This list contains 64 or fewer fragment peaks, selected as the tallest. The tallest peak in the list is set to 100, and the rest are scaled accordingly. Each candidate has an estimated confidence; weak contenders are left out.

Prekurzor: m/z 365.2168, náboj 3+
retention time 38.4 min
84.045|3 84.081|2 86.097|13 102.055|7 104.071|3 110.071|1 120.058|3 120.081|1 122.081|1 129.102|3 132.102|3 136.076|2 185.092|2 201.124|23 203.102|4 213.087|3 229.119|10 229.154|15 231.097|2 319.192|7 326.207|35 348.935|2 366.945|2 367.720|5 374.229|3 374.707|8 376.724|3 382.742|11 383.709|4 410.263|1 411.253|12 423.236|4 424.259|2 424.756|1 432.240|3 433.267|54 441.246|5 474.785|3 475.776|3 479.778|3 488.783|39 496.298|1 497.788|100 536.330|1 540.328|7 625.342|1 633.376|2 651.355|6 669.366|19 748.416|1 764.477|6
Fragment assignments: 132.102 = y(1), 229.154 = y(2), 326.207 = y(3), 764.477 = y(7), 382.742 = y(7)++, 433.267 = y(8)++, 497.788 = y(9)++, 229.119 = b(2), 374.229 = y(7)-NH3++, 424.259 = y(8)-H2O++, 424.756 = y(8)-NH3++, 488.783 = y(9)-H2O++, 201.124 = a(2), 203.102 = int. ET-CO, 213.087 = int. ET-H2O, 231.097 = int. ET, 536.330 = int. PRGKP, 84.045 = imm. E-H2O, 84.081 = imm. K-NH3, 86.097 = imm. L/I, 102.055 = imm. E
Candidate: VETPRGKPPL
Match confidence: 0.99
Modified residues: none; Chemical formula: C49H84N14O14; Error: -0.5 ppm; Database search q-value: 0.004; Precursor neutral mass: 1092.629 Da

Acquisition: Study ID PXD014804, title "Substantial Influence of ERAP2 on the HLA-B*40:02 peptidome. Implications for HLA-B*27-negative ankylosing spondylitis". In terms of species, the sample is from Homo sapiens. Experimental condition: strain: HMy2.C1R transfected with HLA-B*40:02; material: B lymphoblastoid cells; extract: HLA class I-bound peptides (W6/32 immunoaffinity, acid elution). The spectra come from peptides that were not subjected to protease digestion. Spectra were recorded on Q Exactive using HCD fragmentation.